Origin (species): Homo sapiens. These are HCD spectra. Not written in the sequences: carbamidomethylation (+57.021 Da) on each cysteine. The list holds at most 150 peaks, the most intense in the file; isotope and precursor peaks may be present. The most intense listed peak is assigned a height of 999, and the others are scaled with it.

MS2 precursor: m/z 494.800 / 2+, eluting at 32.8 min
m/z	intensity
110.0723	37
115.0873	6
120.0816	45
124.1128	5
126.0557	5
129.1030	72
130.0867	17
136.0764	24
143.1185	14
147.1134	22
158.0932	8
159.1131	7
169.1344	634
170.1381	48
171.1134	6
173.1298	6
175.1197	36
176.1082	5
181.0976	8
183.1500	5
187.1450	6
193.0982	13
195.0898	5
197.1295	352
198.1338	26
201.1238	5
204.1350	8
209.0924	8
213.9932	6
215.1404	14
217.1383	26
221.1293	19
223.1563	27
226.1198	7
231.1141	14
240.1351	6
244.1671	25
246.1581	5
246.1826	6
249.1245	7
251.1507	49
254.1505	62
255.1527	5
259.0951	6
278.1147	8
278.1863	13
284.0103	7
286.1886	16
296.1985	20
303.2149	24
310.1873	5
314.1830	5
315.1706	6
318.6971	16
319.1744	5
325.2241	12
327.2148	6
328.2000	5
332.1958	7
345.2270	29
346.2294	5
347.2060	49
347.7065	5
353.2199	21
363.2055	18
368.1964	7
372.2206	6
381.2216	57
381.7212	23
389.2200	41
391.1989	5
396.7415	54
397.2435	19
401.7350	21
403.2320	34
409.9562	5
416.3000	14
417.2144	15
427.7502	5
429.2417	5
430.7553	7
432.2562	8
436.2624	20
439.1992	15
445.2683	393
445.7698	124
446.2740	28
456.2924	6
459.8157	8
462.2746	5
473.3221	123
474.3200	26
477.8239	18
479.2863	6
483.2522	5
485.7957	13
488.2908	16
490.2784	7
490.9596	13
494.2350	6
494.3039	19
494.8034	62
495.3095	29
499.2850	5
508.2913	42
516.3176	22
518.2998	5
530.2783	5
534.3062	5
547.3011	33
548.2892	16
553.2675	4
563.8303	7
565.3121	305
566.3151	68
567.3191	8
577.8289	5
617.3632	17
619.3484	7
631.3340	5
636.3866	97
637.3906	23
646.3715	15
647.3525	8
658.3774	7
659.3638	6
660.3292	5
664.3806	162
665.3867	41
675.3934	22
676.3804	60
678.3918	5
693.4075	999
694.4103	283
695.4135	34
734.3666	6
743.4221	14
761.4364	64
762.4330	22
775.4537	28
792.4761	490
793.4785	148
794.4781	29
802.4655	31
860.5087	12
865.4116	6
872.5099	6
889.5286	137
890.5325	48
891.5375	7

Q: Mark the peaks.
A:
y1 +K	147.1134
y2 +R	303.2149
y3 +I	416.3000
y4 +G	473.3221
y5 +Y	636.3866
y5 2+	318.6971
y6 +G	693.4075
y6 2+	347.2060
y7 +V	792.4761
y7 2+	396.7415
y8 +P	889.5286
y8 2+	445.2683
b2 +VP	197.1295
b3 +V	296.1985
b4 +G	353.2199
y1-H2O	129.1030
y1-NH3	130.0867
y2-NH3	286.1886
y4-NH3	456.2924
y6-NH3	676.3804
y7-NH3	775.4537
y8-NH3	872.5099
b3-H2O	278.1863
a2	169.1344
a4	325.2241
precursor-H2O 2+	485.7957
precursor 2+	494.8034
internal GI-CO	143.1185
internal GI	171.1134
internal PVG	254.1505
internal GYG	278.1147
internal GIR	327.2148
internal GYGI	391.1989
internal PVGY	417.2144
internal YGIR	490.2784
imm(Y)	136.0764
a2 isotope	170.1381
b2 isotope	198.1338
internal PVG isotope	255.1527
y6 2+ isotope	347.7065
y7 2+ isotope	397.2435
y8 2+ isotope	445.7698
y8 2+ 2nd isotope	446.2740
precursor 2+ isotope	495.3095
y5 isotope	637.3906
y6 isotope	694.4103
y6 2nd isotope	695.4135
y7 isotope	793.4785
y7 2nd isotope	794.4781
y8 isotope	890.5325
y8 2nd isotope	891.5375

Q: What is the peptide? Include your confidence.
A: VPVGYGIRK
ID confidence: 0.90

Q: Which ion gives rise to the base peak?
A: The peak at m/z 693.4075 is y6: the last 6 residues (GYGIRK), charge 1+.

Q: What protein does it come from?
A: Elongation factor 1-delta (EEF1D, P29692), residues 234 to 242.